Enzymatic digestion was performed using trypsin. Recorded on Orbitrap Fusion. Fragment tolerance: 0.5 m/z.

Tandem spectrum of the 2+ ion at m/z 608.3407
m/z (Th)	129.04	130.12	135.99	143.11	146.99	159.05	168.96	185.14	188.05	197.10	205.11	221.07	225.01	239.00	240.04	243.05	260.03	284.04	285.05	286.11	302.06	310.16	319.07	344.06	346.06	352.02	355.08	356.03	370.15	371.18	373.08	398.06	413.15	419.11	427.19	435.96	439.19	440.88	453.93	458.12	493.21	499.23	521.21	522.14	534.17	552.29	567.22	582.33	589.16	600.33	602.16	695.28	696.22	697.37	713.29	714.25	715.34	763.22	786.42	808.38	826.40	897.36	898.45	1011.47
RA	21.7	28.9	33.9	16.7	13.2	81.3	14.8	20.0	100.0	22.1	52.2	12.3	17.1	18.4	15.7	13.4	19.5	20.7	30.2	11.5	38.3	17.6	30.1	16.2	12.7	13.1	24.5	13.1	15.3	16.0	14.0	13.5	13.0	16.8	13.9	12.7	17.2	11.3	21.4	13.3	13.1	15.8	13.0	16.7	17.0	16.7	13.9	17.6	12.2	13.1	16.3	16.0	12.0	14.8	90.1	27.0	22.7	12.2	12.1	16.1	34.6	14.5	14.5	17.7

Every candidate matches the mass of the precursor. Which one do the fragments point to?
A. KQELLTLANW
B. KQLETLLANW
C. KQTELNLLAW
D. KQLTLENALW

B, that is, KQLETLLANW. Matched b and y ions by option: 7 for A, 9 for B, 4 for C and 5 for D.

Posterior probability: 0.99
Peak labels: {"159.05": "Imm-W", "205.11": "y1", "239.00": "b2-H2O", "302.06": "y2-NH3", "319.07": "y2", "370.15": "b3", "373.08": "y3-NH3", "499.23": "b4", "582.33": "b5-H2O", "600.33": "b5", "695.28": "b6-H2O", "713.29": "b6", "714.25": "b6 iso1", "808.38": "b7-H2O", "826.40": "b7", "897.36": "b8", "1011.47": "b9"}